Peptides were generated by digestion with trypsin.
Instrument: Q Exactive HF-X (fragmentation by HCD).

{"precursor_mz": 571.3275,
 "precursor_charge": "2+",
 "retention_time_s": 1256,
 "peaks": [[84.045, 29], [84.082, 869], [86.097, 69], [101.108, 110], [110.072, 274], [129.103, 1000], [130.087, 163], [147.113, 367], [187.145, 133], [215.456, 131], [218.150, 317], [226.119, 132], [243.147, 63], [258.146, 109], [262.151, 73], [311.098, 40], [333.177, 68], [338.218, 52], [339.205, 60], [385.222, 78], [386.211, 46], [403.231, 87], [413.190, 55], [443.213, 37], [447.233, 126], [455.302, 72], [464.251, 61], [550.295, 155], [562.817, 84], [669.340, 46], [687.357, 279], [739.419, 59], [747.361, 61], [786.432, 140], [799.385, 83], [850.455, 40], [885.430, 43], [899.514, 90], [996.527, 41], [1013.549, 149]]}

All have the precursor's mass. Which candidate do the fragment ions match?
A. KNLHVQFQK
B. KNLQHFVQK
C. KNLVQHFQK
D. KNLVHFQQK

D fits best. The number of matched b and y ions is 6 for A, 5 for B, 7 for C and 10 for D.

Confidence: secure, 99%
Annotation: 84.05 (immonium Q-NH3) | 84.08 (immonium K-NH3) | 86.10 (immonium L/I) | 101.11 (a1) | 110.07 (immonium H) | 129.10 (y1-H2O) | 130.09 (y1-NH3) | 147.11 (y1) | 226.12 (b2-NH3) | 243.15 (b2) | 258.15 (y2-NH3) | 338.22 (b3-H2O) | 339.21 (b3-NH3) | 385.22 (y3-H2O) | 386.21 (y3-NH3) | 403.23 (y3) | 455.30 (b4) | 550.30 (y4) | 562.82 (parent-NH3^2+) | 687.36 (y5) | 739.42 (b6) | 786.43 (y6) | 850.46 (b7-NH3) | 899.51 (y7) | 996.53 (y8-NH3) | 1013.55 (y8)